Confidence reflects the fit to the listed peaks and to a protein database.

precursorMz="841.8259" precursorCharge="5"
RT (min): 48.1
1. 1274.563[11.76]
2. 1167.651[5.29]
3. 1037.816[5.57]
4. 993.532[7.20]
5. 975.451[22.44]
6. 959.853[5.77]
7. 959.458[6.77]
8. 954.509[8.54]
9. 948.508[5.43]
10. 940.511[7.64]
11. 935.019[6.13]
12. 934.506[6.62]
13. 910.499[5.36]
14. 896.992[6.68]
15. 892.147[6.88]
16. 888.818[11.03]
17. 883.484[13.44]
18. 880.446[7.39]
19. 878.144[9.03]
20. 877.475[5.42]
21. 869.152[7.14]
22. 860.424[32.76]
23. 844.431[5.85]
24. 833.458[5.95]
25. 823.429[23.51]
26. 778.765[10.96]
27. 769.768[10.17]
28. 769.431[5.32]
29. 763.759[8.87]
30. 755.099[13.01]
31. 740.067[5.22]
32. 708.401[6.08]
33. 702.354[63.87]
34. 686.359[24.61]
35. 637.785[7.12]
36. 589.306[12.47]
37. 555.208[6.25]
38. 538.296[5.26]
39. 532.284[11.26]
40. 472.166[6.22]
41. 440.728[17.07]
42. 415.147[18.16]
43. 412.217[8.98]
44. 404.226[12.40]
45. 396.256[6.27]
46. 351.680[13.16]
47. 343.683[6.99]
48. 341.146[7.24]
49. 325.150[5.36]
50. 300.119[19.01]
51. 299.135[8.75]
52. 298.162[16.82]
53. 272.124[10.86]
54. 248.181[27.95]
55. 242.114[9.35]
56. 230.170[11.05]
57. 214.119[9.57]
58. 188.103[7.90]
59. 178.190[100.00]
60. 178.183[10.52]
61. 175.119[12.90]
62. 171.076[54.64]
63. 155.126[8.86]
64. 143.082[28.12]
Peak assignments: no assignments
Potential peptides: unassigned
Measured neutral mass: 4204.093 Da

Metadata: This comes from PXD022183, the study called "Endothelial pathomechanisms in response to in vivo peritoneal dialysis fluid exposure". Sample origin: Homo sapiens. Proteolytic enzyme: trypsin. Acquisition: HCD on Q Exactive.